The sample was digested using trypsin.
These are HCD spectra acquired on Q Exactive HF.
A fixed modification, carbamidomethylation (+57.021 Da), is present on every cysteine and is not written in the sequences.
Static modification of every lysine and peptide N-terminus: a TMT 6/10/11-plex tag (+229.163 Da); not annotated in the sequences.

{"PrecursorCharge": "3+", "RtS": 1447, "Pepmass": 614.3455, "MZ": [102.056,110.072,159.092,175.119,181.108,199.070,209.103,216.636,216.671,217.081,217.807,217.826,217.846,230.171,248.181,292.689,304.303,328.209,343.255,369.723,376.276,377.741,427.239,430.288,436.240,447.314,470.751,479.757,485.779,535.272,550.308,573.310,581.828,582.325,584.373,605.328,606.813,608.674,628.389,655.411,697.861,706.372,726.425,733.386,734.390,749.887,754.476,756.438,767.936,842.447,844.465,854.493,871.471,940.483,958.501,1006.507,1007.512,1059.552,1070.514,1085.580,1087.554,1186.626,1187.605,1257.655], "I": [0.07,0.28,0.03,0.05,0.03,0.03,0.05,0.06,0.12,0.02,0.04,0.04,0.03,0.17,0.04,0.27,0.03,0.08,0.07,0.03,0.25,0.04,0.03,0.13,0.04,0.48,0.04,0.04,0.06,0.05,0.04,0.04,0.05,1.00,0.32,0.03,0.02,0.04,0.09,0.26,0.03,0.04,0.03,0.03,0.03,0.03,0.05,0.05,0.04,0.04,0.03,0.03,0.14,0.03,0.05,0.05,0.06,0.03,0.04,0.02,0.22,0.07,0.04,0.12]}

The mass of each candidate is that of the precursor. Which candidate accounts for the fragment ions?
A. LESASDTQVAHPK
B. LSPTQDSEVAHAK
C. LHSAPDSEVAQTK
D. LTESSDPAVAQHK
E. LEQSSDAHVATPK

LSPTQDSEVAHAK (B). Matches among the b and y ions: 4 for A, 23 for B, 4 for C, 4 for D and 4 for E.

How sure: very strong, 99%
Fragment assignments: 102.056 [imm E], 110.072 [imm H], 181.108 [int AH-CO], 199.070 [int SE-H2O], 209.103 [int AH], 217.081 [int SE], 230.171 [cleaved tag], 292.689 [y3(2+)], 328.209 [y4(2+)], 343.255 [b1], 376.276 [y1], 377.741 [y5(2+)], 430.288 [b2], 447.314 [y2], 485.779 [y7(2+)], 584.373 [y3], 608.674 [precursor-NH3(3+)], 628.389 [b4], 655.411 [y4], 697.861 [b11(2+)], 706.372 [y11(2+)], 733.386 [b12(2+)], 749.887 [y12(2+)], 754.476 [y5], 756.438 [b5], 871.471 [b6], 940.483 [b7-H2O], 958.501 [b7], 1059.552 [a8], 1070.514 [b8-NH3], 1085.580 [y8], 1087.554 [b8], 1186.626 [b9], 1257.655 [b10]